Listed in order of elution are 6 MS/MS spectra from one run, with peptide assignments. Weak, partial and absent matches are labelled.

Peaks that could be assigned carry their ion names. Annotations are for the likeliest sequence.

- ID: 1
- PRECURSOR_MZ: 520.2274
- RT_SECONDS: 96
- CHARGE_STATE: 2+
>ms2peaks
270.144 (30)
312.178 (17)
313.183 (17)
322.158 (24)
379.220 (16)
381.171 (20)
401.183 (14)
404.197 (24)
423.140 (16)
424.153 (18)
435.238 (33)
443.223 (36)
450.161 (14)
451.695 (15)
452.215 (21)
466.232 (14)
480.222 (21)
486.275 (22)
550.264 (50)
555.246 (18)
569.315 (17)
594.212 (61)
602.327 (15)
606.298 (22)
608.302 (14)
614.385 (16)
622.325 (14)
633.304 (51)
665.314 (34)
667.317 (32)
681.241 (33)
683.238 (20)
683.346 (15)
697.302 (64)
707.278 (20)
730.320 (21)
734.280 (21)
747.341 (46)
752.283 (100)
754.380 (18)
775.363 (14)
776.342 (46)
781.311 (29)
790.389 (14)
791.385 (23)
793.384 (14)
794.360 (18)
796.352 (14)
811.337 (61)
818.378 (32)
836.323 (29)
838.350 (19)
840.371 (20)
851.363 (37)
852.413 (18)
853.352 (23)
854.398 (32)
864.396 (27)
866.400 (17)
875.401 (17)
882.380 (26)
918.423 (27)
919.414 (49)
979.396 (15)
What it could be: no confident match

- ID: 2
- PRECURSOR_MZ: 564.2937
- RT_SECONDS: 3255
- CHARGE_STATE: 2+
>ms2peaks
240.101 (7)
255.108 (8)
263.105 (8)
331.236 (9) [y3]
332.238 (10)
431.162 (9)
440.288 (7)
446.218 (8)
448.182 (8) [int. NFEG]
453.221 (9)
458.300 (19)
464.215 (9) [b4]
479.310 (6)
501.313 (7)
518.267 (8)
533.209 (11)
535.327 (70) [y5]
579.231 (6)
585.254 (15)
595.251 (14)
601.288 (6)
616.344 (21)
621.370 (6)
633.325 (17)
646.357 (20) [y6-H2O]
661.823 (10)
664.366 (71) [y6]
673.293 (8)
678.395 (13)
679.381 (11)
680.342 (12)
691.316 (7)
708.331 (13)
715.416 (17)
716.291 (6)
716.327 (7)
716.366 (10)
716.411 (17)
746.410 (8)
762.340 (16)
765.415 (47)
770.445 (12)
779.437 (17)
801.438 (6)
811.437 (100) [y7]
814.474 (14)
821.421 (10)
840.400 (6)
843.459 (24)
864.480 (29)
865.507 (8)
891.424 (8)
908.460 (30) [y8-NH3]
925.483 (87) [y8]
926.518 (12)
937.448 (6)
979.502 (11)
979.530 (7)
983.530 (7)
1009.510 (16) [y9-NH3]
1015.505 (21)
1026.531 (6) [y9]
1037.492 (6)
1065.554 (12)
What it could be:
  TTNFEGFLAK (near certain, 99%)
Share of listed intensity explained: 41%
Protein match: Vacuolar protein sorting-associated protein 53 homolog (VPS53, Q5VIR6)

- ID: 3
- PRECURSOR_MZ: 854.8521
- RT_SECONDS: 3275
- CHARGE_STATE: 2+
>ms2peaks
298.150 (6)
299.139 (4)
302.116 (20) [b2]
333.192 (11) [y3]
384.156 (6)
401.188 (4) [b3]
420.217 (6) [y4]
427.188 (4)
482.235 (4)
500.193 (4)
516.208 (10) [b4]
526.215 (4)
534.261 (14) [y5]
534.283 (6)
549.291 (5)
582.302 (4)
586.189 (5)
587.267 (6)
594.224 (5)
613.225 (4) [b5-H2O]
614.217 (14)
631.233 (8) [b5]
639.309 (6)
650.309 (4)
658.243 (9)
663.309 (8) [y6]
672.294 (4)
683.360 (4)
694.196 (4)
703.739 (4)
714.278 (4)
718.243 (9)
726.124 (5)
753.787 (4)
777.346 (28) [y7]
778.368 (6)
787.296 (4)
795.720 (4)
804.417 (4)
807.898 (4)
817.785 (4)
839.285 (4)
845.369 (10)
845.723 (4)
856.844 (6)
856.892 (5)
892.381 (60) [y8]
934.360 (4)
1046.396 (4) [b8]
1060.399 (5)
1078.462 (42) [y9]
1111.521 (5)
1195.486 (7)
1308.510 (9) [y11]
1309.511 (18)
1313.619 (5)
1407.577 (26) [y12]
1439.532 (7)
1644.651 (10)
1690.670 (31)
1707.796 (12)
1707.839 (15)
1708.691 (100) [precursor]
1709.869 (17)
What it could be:
  WDVDDWDNENSSAR (near certain, 99%)
Share of listed intensity explained: 52%
Protein match: Spectrin beta chain, non-erythrocytic 1 (SPTBN1, Q01082)

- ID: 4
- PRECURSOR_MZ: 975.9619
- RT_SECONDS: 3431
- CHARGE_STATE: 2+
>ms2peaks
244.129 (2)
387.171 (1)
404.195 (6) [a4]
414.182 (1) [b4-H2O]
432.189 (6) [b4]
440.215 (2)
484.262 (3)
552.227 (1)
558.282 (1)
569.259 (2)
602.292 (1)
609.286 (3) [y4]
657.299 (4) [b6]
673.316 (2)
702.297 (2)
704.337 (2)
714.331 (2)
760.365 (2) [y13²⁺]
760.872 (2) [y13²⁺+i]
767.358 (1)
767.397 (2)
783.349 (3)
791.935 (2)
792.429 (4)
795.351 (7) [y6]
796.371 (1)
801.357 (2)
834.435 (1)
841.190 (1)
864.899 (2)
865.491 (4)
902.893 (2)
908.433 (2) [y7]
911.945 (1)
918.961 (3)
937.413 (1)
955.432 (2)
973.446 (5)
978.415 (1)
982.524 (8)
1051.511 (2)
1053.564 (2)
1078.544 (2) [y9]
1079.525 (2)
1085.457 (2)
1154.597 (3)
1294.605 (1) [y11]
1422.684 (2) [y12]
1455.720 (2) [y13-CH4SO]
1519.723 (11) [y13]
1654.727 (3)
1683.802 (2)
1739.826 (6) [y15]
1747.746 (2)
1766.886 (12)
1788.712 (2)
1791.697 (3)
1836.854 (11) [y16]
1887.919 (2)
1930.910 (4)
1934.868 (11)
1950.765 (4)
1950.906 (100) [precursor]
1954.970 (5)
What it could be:
  NPGYPQSEGLLGEC(pam)M(ox)IR (near certain, 99%)
Share of listed intensity explained: 56%
Protein match: Endophilin-A2 (SH3GL1, Q99961)

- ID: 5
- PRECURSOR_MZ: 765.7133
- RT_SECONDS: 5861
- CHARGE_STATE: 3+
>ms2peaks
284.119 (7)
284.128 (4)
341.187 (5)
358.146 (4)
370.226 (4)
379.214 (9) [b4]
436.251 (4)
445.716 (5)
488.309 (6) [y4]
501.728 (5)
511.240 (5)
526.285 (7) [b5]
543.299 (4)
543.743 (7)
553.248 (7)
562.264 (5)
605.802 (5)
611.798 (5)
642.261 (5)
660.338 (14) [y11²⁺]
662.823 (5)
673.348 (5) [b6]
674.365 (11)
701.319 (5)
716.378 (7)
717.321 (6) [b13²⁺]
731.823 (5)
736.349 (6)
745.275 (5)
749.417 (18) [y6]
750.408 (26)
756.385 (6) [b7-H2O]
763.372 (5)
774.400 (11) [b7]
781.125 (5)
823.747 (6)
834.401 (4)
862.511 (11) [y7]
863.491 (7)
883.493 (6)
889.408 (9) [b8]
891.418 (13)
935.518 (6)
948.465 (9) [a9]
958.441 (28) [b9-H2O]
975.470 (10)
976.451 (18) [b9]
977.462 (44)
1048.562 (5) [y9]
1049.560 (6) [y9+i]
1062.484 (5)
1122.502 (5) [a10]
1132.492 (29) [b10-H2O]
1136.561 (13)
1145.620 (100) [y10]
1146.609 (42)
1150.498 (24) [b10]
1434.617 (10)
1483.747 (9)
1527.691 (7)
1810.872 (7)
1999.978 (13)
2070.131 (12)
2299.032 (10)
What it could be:
  AAHVFFTDSC(pam)PDALFNELVK (near certain, 99%)
Share of listed intensity explained: 46%
Protein match: Syntaxin-binding protein 1 (STXBP1, P61764)

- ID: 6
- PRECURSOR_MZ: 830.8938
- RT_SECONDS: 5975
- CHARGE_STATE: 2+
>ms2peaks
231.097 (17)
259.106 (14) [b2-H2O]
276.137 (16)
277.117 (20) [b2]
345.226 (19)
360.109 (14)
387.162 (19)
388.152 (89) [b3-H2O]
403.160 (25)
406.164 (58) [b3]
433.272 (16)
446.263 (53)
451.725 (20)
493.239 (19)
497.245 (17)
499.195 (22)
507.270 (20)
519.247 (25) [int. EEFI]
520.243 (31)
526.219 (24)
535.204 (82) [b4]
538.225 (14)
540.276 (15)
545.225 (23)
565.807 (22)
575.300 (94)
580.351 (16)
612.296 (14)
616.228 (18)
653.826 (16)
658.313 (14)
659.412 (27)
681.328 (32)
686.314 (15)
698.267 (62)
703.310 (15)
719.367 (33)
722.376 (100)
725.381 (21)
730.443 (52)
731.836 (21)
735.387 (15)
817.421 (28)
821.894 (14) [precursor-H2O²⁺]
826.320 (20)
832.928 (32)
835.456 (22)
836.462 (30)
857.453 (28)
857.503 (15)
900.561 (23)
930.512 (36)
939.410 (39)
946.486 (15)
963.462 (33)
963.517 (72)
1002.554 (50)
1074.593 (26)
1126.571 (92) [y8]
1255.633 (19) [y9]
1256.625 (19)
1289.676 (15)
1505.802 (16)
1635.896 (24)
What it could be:
  FEEEFIKMRM(ox)ER (toss-up, 45%)
  FEEEFIKM(ox)RMER (toss-up, 45%)
Protein match: Sorting nexin-9 (SNX9, Q9Y5X1)

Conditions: This sample is of Homo sapiens origin. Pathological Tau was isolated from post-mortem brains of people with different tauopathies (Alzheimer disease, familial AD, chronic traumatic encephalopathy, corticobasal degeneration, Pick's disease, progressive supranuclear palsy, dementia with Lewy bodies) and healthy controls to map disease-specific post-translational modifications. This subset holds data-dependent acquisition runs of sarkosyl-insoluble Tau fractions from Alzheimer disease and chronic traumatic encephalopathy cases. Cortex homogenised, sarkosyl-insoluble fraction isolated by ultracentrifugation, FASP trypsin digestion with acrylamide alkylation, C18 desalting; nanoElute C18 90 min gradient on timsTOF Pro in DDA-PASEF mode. Sample conditions: material: cerebral cortex; clinical group: Alzheimer disease; extract: sarkosyl-insoluble fraction. Digestion of the proteins employed trypsin. Instrument | timsTOF Pro.